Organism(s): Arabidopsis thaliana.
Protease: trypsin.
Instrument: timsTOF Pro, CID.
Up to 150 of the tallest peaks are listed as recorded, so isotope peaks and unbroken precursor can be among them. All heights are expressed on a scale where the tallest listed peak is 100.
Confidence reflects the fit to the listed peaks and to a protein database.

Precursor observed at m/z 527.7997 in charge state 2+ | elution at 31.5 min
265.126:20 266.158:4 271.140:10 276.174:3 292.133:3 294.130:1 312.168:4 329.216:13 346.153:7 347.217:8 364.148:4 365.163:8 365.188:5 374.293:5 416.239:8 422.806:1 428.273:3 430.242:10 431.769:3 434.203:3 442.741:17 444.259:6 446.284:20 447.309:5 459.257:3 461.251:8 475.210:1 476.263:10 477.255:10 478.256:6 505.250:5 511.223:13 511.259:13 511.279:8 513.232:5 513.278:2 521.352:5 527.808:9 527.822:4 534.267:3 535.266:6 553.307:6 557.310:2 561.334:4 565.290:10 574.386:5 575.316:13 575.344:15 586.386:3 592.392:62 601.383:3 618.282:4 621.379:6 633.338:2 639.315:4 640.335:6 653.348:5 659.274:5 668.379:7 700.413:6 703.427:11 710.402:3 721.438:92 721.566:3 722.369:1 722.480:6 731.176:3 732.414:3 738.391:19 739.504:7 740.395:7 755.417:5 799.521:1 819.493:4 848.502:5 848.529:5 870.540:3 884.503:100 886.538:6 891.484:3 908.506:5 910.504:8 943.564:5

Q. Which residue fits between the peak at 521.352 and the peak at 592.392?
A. A gap of 71.040 fits alanine (A), residue mass 71.037.

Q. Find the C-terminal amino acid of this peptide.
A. Lysine (K)

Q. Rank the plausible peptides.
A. GIYEAFKVK
Certainty: high

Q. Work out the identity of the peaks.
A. y7 884.503, y6 721.438, y5 592.392, internal-AFKV 446.284, y6-18 703.427, prec^2+ 527.808, b8 908.506, y4 521.352, internal-FK 276.174, b5 534.267, b8-17 891.484

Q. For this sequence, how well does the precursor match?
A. m/z calculated: 527.8002. Resulting error: -1.0 ppm.

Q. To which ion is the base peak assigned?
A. The identity of the m/z 884.503 peak is y7: the last 7 residues (YEAFKVK), charge 1+.